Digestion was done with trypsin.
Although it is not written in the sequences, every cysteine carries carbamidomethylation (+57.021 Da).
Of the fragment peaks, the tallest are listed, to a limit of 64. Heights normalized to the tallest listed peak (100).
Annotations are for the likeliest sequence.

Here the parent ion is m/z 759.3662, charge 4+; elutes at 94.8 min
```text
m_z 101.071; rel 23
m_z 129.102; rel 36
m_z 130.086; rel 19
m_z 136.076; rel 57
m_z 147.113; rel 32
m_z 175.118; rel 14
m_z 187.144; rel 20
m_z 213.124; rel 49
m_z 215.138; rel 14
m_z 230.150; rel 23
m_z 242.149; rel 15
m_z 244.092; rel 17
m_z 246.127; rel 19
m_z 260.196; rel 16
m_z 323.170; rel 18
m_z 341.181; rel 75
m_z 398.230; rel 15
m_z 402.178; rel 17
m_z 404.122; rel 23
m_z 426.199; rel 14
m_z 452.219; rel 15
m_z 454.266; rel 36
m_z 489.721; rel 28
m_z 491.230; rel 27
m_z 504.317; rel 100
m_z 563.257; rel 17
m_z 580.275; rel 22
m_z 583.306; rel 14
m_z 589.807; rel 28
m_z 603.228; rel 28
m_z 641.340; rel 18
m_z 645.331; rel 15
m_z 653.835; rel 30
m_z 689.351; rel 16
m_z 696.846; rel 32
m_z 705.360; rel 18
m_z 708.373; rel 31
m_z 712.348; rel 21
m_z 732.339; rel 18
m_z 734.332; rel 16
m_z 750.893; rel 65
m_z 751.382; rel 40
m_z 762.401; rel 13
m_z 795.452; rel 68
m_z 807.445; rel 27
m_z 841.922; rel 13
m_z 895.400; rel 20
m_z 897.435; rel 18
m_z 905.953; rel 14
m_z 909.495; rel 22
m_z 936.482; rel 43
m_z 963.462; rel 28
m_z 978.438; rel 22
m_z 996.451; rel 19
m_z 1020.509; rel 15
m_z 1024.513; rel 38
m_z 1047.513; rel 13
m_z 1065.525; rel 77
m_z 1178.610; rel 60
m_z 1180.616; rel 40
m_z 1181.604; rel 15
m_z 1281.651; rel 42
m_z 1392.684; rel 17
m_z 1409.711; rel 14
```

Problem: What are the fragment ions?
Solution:
147.113 y1 +K
260.196 y2 +I
504.317 y4 +PF
795.452 y7 +PGH
398.230 y7^2
909.495 y8 +N
1024.513 y9 +D
1180.616 y11 +GV
1281.651 y12 +T
641.340 y12^2
1409.711 y13 +Q
705.360 y13^2
841.922 y15^2 +CI
905.953 y16^2 +Q
963.462 y17^2 +D
491.230 b4
732.339 b7 +PSG
895.400 b8 +Y
996.451 b9 +T
129.102 y1-H2O
130.086 y1-NH3
1392.684 y13-NH3
696.846 y13-NH3^2
897.435 y16-NH3^2
978.438 b9-H2O
489.721 b9-H2O^2
187.144 int TL-CO
215.138 int TL
242.149 int IQ
244.092 int DQ
402.178 int QCI
404.122 int DQC
426.199 int VDNP
101.071 immonium Q
136.076 immonium Y

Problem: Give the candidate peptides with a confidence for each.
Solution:
  NKM(+15.99)TPSGYTLDQCIQTGVDNPGHPFIK [0.99]